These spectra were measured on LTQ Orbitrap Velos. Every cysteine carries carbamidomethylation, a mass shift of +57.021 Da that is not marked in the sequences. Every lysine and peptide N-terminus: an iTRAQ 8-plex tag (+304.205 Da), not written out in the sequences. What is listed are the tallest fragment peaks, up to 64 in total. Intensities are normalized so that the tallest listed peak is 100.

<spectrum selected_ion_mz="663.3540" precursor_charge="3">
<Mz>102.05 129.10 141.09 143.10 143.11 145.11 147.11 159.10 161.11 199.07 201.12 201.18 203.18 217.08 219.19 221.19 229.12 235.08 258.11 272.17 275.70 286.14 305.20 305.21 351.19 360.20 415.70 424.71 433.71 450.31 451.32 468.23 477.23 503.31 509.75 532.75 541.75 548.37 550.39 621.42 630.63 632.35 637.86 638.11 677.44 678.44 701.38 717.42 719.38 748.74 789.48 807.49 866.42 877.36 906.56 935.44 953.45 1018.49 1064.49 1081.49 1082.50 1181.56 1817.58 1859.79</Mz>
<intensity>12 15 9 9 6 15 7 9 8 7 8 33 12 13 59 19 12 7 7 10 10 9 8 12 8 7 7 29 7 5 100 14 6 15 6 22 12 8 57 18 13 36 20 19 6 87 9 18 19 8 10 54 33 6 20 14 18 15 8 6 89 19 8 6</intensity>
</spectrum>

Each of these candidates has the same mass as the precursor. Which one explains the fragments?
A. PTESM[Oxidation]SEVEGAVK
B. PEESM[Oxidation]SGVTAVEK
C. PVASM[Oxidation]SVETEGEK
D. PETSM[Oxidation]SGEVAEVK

Choice A (PTESM[Oxidation]SEVEGAVK).

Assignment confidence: secure
Assignments:
| m/z | ion |
|---|---|
| 451.32 | y1 |
| 550.39 | y2 |
| 275.70 | y2 2+ |
| 621.42 | y3 |
| 678.44 | y4 |
| 807.49 | y5 |
| 906.56 | y6 |
| 503.31 | b2 |
| 632.35 | b3 |
| 719.38 | b4 |
| 866.42 | b5 |
| 953.45 | b6 |
| 1082.50 | b7 |
| 1181.56 | b8 |
| 789.48 | y5-H2O |
| 701.38 | b4-H2O |
| 935.44 | b6-H2O |
| 1018.49 | b7-CH4SO |
| 1064.49 | b7-H2O |
| 199.07 | int(ES-H2O) |
| 201.12 | int(EV-CO) |
| 217.08 | int(ES) |
| 229.12 | int(EV) |
| 235.08 | int(SM[Oxidation]) |
| 258.11 | int(EGA) |
| 286.14 | int(VEG) |
| 102.05 | E immonium |
| 305.21 | tag ion |